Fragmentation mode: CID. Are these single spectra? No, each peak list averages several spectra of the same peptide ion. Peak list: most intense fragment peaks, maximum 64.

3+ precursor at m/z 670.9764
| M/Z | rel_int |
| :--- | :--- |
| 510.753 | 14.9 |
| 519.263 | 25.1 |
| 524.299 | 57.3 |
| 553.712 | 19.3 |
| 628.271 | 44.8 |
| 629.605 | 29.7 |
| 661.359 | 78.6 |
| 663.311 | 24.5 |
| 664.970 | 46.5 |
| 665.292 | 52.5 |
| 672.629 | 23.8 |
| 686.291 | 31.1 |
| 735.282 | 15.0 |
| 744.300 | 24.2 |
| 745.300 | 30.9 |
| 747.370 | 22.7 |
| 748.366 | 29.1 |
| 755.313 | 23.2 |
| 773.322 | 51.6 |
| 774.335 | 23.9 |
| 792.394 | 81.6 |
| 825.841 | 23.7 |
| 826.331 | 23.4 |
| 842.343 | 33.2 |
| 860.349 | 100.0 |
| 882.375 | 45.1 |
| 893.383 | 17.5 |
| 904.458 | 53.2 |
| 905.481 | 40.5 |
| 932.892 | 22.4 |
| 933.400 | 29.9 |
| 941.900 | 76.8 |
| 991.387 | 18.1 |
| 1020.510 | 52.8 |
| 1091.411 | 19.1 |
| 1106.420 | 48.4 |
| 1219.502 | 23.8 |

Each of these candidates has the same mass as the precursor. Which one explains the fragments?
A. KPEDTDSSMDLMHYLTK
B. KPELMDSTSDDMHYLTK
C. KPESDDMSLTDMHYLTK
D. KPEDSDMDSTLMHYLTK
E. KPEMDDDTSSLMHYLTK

A, which is KPEDTDSSMDLMHYLTK. Matched b and y ions per candidate: 20 for A, 10 for B, 10 for C, 13 for D and 13 for E.

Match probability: 0.99
Annotated peaks: y8++ = 510.75; y4+ = 524.30; b10++ = 553.71; y16+++ = 628.27; y5+ = 661.36; y11++ = 663.31; p-H2O+++ = 664.97; p-NH3+++ = 665.29; b6+ = 686.29; b13-H2O++ = 735.28; b13++ = 744.30; b7-H2O+ = 755.31; b7+ = 773.32; b7+ iso1 = 774.34; y6+ = 792.39; b14++ = 825.84; b14++ iso1 = 826.33; b8-H2O+ = 842.34; b8+ = 860.35; b15++ = 882.38; y15++ = 893.38; y7+ = 905.48; b16++ = 932.89; y16-NH3++ = 933.40; y16++ = 941.90; b9+ = 991.39; y8+ = 1020.51; b10+ = 1106.42; b11+ = 1219.50